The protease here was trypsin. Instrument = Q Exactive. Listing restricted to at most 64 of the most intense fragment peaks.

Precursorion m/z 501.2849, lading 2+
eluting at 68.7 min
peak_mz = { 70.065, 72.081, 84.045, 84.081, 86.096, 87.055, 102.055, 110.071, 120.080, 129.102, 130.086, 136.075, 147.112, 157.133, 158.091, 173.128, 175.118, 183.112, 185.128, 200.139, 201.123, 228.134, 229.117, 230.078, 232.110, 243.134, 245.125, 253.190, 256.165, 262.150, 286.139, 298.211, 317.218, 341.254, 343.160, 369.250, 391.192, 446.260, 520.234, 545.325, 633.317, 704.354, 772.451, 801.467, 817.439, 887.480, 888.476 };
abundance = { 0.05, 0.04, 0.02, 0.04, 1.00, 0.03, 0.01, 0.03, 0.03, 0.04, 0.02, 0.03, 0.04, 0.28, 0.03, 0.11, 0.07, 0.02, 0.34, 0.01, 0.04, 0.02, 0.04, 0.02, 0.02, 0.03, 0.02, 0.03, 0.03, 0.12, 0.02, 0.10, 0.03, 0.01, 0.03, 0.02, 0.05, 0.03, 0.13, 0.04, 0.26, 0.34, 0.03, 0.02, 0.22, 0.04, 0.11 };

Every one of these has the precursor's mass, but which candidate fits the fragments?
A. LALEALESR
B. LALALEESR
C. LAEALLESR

Choice B, LALALEESR.

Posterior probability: 99%
Peak annotations: 84.045: Imm-E-H2O, 86.096: Imm-L/I, 102.055: Imm-E, 157.133: a2, 158.091: y1-NH3, 175.118: y1, 185.128: b2, 243.134: internal LE, 245.125: y2-NH3, 256.165: internal ALA, 262.150: y2, 298.211: b3, 341.254: a4, 369.250: b4, 391.192: y3, 520.234: y4, 633.317: y5, 704.354: y6, 817.439: y7, 888.476: y8